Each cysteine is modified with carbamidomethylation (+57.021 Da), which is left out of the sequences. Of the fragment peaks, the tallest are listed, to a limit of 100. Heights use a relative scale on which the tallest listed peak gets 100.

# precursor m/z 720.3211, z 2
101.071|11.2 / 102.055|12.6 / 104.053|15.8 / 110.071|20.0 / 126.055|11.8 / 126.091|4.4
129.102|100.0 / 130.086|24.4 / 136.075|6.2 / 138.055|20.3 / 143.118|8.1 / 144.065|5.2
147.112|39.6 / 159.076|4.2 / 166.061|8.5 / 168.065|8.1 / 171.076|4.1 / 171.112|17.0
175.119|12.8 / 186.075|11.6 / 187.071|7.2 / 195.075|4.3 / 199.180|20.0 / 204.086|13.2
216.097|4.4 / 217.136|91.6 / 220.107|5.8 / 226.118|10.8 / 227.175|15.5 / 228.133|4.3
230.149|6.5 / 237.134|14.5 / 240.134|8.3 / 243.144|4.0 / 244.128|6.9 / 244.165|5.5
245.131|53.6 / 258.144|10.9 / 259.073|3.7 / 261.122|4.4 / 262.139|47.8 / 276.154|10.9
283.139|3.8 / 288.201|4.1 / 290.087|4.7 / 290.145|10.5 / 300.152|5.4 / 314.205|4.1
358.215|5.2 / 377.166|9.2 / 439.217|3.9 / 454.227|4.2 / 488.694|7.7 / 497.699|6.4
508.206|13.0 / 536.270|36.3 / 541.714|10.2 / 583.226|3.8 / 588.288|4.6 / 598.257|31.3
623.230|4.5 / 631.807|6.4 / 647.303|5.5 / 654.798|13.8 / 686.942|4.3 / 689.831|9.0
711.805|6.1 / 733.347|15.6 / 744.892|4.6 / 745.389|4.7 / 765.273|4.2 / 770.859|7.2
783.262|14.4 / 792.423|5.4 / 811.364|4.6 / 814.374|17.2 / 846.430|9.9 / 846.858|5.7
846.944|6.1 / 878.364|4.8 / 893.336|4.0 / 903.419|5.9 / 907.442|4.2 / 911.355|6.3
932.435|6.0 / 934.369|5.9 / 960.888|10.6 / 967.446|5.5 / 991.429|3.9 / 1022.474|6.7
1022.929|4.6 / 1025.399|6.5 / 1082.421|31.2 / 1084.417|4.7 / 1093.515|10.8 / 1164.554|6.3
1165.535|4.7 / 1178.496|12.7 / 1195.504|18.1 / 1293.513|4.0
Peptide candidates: {"MLLGNKCDMDDK": "medium", "MILGNKCDMN(+0.98)DK": "very low"}
More than one peptide fits the precursor and some of the fragments.
Ion assignments (first sequence): 104.05 is immonium M, 129.10 is y1-H2O, 130.09 is y1-NH3, 143.12 is internal LG-CO, 147.11 is y1, 171.11 is internal LG, 199.18 is internal LL-CO, 217.14 is a2, 227.18 is internal LL, 243.14 is internal NK, 244.13 is y2-H2O, 245.13 is b2, 262.14 is y2, 358.22 is b3, 377.17 is y3, 508.21 is y4, 541.71 is y9++, 598.26 is y10++, 623.23 is y5, 654.80 is y11++, 711.81 is prec-NH3++, 783.26 is y6, 911.36 is y7, 932.44 is b8, 1025.40 is y8, 1082.42 is y9, 1178.50 is b10, 1195.50 is y10, 1293.51 is b11

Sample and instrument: The specimen is from Homo sapiens. Sample details: method: strong cation exchange fractionation; extract: strong cation exchange peptide fraction; fraction: SCX fraction 5. The protease used was trypsin. The technique used to fragment the peptides was HCD.